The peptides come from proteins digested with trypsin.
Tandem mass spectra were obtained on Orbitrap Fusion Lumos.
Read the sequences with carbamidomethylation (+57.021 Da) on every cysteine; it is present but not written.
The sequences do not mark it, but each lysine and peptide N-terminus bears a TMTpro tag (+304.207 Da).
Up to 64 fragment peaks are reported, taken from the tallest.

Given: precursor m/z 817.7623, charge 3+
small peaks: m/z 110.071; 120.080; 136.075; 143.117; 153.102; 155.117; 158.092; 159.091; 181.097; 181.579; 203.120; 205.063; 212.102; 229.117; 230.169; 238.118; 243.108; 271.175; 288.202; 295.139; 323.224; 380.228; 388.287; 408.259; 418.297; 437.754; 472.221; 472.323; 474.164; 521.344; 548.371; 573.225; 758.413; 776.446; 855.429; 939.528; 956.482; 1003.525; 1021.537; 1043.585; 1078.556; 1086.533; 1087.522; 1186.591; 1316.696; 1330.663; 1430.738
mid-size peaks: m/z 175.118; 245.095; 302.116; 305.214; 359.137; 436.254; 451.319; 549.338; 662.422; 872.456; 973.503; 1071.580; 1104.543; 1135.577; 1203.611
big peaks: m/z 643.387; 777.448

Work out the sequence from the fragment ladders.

The precursor at m/z 817.7623 with charge 3+ has a neutral mass of 2450.265 Da.

y fragments, read from the C-terminus, starting with one water and one proton (19.018):
y1 175.118: +156.100 = R
y2 288.202: +113.084 = L/I
y4 472.323: +184.121 = a gap that fits A + L/I (order open)
y6 643.387: +171.064 = a gap that fits G + N (order open)
y7 758.413: +115.026 = D
y8 872.456: +114.043 = N
y9 973.503: +101.047 = T
y10 1104.543: +131.040 = M
y11 1203.611: +99.068 = V
y12 1316.696: +113.085 = L/I
y(n) 1430.738: +114.042 = tentatively N, or G + G
Final y -> MH+: 1020.53 = a gap that this step does not resolve

b series, reading in from the N-terminus, initial value a proton (1.007):
b1 436.254: +435.247 = M with the terminal +304.21
b2 549.338: +113.084 = L/I
b3 662.422: +113.084 = L/I
b4 777.448: +115.026 = D
b6 1021.537: +244.089 = a gap that fits D + E, or M(+15.99) + P (order open)
b7 1078.556: +57.019 = G
b8 1135.577: +57.021 = G

So far the sequence reads MLLD[244.089 Da]GGLVMTND[171.064 Da][184.121 Da]LR, with masses in place of the unread parts. L = Leu or Ile.

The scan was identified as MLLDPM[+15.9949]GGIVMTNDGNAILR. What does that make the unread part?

PM[+15.9949] accounts for the 244.089 gap (calc. 244.088).
GN accounts for the 171.064 gap (calc. 171.064).
AI accounts for the 184.121 gap (calc. 184.121).
Peptide mass: 2450.266 Da (calculated).

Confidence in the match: very high, 99%
Fragment annotation: 158.09 = y1-NH3; 175.12 = y1; 205.06 = internal M[+15.9949]G; 229.12 = internal LD; 243.11 = internal GNA; 245.10 = internal PM[+15.9949]; 271.18 = y2-NH3; 288.20 = y2; 302.12 = internal PM[+15.9949]G; 305.21 = tag ion; 359.14 = internal PM[+15.9949]GG; 408.26 = a1; 436.25 = b1; 472.22 = internal PM[+15.9949]GGI; 472.32 = y4; 521.34 = a2; 549.34 = b2; 643.39 = y6; 662.42 = b3; 758.41 = y7; 777.45 = b4; 855.43 = y8-NH3; 872.46 = y8; 956.48 = y9-NH3; 973.50 = y9; 1003.53 = b6-H2O; 1021.54 = b6; 1071.58 = b8-CH4SO; 1078.56 = b7; 1086.53 = y10-H2O; 1087.52 = y10-NH3; 1104.54 = y10; 1135.58 = b8; 1186.59 = y11-NH3; 1203.61 = y11; 1316.70 = y12; 1430.74 = y14